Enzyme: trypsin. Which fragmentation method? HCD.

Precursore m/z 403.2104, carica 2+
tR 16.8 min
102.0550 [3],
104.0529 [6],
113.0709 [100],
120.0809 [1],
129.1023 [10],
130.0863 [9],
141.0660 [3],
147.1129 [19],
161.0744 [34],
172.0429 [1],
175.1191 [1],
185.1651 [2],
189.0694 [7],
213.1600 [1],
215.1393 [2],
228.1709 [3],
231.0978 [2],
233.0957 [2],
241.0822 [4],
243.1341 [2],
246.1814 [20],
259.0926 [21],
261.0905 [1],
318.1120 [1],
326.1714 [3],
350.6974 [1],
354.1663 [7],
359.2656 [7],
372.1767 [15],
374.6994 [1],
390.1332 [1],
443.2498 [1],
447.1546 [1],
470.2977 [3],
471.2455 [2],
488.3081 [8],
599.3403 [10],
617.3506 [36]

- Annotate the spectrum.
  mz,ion
147.1129,y1 +K
246.1814,y2 +V
359.2656,y3 +I
488.3081,y4 +E
617.3506,y5 +E
374.6994,y6^2 +M
189.0694,b2 +GM
318.1120,b3 +E
447.1546,b4 +E
129.1023,y1-H2O
130.0863,y1-NH3
228.1709,y2-H2O
470.2977,y4-H2O
599.3403,y5-H2O
161.0744,a2
185.1651,internal-IV-CO
213.1600,internal-IV
215.1393,internal-EI-CO
231.0978,internal-EE-CO
233.0957,internal-ME-CO
241.0822,internal-EE-H2O
243.1341,internal-EI
259.0926,internal-EE
261.0905,internal-ME
354.1663,internal-EEI-H2O
372.1767,internal-EEI
390.1332,internal-MEE
471.2455,internal-EEIV
102.0550,immonium E
104.0529,immonium M

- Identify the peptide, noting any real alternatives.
  * GMEEIVK (confidence 99%)

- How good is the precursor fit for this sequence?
  The calculated m/z equals 403.2098; accordingly, the error equals +1.4 ppm.

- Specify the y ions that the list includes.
  y1, y2, y3, y4, y5 and y6.